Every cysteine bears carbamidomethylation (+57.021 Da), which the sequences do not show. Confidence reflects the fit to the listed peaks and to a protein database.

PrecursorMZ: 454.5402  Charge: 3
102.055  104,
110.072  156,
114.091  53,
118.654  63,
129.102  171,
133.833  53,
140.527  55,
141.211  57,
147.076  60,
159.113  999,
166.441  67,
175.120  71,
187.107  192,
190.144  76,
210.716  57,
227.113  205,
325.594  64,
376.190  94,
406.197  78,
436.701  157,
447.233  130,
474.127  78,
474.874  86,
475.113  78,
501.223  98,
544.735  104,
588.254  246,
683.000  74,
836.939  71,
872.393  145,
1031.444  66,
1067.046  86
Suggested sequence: SVSSEGGSSHASNR [0.99]
Modified residues: none
Formula: C51H84N20O24
Explained intensity: 61%
Cleavages seen: 7 of 13
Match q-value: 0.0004
Protein's organism: Marchantia polymorpha
Residues whose order the peaks leave open: S1-V2, G6-H10, S12-N13
Identified fragments: 159.11 a2, 588.25 y12^2, 187.11 b2, 436.70 y9^2, 110.07 immonium H, 872.39 y9, 447.23 y4, 544.74 y11^2, 102.06 immonium E, 501.22 y10^2, 376.19 y3, 175.12 y1

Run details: Biological source: Marchantia polymorpha. The sample: run type: fraction series; material: thallus with rhizoids; pooled conditions: Tak-1, Tak-2, Mpfer-1, Mpmri-1; extract: strong cation exchange fractionation; fraction: SCX fraction 7. Cleaved with trypsin. MS instrument: Q Exactive Plus | fragmentation: HCD.